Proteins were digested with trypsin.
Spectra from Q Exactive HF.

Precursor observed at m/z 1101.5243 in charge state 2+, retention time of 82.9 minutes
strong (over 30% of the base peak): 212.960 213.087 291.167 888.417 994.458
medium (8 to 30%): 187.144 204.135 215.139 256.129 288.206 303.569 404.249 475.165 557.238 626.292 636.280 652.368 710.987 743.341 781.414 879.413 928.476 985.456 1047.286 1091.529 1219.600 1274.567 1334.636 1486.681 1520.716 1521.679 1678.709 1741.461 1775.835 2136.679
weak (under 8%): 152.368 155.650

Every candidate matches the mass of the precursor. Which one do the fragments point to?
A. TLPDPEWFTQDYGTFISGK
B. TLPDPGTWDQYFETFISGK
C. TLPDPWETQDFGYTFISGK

B fits best. Ion matches (b and y): 8 for A, 15 for B and 8 for C.

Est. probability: 99%
Assigned peaks:
888.417 y15++
291.167 y3+
994.458 y17++
213.087 int(PD)
187.144 a2+
1334.636 y11+
1520.716 y12+
557.238 int(PGTWD)
1775.835 y15+
879.413 y15-H2O++
928.476 y8+
1219.600 y10+
985.456 y17-H2O++
204.135 y2+
652.368 y6+
215.139 b2+
1274.567 b11+
781.414 y7+
1091.529 y9+
404.249 y4+
256.129 int(PGT)